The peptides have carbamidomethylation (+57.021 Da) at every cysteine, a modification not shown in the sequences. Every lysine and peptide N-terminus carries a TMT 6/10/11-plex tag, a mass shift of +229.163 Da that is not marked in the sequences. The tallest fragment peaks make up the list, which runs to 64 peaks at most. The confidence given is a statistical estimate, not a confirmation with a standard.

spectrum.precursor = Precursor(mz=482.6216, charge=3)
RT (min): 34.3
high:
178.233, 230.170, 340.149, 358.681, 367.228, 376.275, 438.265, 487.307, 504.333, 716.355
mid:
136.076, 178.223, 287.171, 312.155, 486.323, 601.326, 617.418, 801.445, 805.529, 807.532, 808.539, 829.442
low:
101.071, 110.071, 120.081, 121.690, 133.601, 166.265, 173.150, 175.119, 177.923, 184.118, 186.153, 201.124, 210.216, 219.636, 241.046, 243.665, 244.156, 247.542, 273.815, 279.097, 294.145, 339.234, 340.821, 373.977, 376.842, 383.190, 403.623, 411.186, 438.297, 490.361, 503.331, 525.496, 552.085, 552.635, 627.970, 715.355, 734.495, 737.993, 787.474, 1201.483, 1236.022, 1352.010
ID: HAYDLIQK
Assignment confidence: 0.99
Close rivals: none found
Error: -1.0 ppm; Backbone bonds with an ion: 7 of 7; Protein: Protein VAC14 homolog (Vac14, Q80W92); Position in protein: 645-652
Fragment assignments:
101.071 Q immonium
110.071 H immonium
136.076 Y immonium
184.118 b1 2+
219.636 b2 2+
230.170 tag ion
244.156 y2-NH3 2+
279.097 int YD
339.234 a1
358.681 b4 2+
367.228 b1
376.275 y1
438.265 b2
486.323 y2-H2O
487.307 y2-NH3
504.333 y2
601.326 b3
617.418 y3
716.355 b4
801.445 a5
829.442 b5

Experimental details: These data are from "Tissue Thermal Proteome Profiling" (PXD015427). Sample: Rattus norvegicus. Protease used: trypsin. Recorded with HCD fragmentation (instrument: Q Exactive).